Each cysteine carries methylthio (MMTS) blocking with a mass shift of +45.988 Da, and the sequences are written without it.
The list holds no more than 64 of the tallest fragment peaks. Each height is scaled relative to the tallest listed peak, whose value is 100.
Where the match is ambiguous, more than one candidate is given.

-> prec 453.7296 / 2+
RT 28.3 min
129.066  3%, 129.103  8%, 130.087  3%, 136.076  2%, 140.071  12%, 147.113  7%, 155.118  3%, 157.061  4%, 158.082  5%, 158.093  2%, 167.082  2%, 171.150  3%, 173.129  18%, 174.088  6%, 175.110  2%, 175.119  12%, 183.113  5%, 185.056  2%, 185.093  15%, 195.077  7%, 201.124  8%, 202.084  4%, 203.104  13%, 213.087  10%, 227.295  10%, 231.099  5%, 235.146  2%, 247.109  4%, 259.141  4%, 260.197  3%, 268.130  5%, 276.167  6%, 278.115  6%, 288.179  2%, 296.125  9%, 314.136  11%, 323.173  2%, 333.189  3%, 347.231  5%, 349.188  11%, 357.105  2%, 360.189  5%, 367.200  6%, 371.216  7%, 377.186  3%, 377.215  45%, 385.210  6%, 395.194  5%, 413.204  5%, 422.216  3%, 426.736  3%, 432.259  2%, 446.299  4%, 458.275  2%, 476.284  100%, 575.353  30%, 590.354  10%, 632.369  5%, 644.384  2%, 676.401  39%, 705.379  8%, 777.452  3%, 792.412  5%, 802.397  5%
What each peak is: y1 (147.113); y2 (260.197); y3 (347.231); y4 (446.299); y6 (590.354); y7 (705.379); y8 (792.412); b2 (202.084); y1-H2O (129.103); y1-NH3 (130.087); b2-NH3 (185.056); b4-NH3 (357.105); a2 (174.088)
Candidate: NSDGSVSIK 90%
Modified residues: none | Chemical formula: C36H63N11O16 | Calculated mass: 905.4454 Da | Error: -0.9 ppm | Explained intensity: 12% | Bonds covered: 7 of 8 | Measured neutral mass: 905.445 Da | Order taken from the database: G4-S5

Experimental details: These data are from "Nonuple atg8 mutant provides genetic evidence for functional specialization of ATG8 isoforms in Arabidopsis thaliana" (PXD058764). In terms of species, the sample is from Arabidopsis thaliana. Experimental condition: strain: Col-0; material: seedlings, 7-day-old; extract: streptavidin pull-down of biotinylated proteins, on-bead trypsin digest. Proteolytic enzyme: trypsin. The spectra come from Orbitrap Exploris 480, and fragmentation was by HCD.